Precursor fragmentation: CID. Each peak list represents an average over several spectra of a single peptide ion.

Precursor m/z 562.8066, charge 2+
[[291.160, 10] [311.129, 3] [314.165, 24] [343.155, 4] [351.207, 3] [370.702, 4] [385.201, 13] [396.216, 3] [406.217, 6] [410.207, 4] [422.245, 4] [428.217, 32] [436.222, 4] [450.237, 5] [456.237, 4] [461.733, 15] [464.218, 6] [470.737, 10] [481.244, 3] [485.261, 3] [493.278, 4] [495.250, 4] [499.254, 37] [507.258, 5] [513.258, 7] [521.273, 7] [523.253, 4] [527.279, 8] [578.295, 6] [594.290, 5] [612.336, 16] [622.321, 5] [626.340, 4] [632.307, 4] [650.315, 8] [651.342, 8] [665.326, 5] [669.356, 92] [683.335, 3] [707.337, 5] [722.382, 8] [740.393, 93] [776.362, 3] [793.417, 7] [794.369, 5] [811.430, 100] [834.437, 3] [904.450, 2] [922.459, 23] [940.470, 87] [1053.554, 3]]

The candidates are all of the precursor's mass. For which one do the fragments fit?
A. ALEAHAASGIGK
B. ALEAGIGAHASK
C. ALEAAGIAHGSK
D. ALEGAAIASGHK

Choose C, ALEAAGIAHGSK. Matched b and y ions by option: 10 for A, 12 for B, 19 for C and 12 for D.

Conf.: very high
Peak assignments:
811.430  y9
740.393  y8
669.356  y7
940.470  y10
499.254  y5
428.217  y4
314.165  b3
922.459  y10-H2O
612.336  y6
461.733  y10-H2O^2+
385.201  b4
291.160  y3
470.737  y10^2+
651.342  y7-H2O
527.279  y11^2+
722.382  y8-H2O
793.417  y9-H2O
513.258  b6
406.217  y9^2+
410.207  y4-H2O
370.702  y8^2+
495.250  b6-H2O
626.340  b7
456.237  b5
481.244  y5-H2O
1053.554  y11
834.437  b9
485.261  a6